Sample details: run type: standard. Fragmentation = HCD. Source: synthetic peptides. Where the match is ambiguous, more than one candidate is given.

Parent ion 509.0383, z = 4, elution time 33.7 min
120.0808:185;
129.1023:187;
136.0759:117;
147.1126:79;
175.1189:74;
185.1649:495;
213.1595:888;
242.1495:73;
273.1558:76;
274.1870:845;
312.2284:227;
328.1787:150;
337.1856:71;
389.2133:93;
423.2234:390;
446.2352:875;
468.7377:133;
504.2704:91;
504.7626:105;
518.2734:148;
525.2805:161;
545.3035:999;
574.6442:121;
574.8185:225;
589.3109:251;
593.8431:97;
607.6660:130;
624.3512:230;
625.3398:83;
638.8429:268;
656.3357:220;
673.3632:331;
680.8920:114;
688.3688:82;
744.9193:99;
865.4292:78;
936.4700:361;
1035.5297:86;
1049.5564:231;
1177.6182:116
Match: VLVPC(+57.02)HVKGSVALQVGDVR 99%
Mods: carbamidomethylation on C5
Calculated monoisotopic mass: 2032.1252 Da
Matched intensity: 64%
Bonds covered: 9 of 18
Measured neutral mass: 2032.124 Da
Residues the ladder does not order: V1-L2, P4-A12
Explained peaks:
y(1) 175.1189
y(2) 274.1870
y(3) 389.2133
y(4) 446.2352
y(5) 545.3035
y(5) 2+ 273.1558
y(6) 673.3632
y(6) 2+ 337.1856
y(16) 3+ 574.6442
y(17) 3+ 607.6660
b(2) 213.1595
b(3) 312.2284
b(12) 2+ 624.3512
b(13) 2+ 680.8920
b(14) 2+ 744.9193
y(6)-NH3 656.3357
y(6)-H2O 2+ 328.1787
a(2) 185.1649
int. LQ 242.1495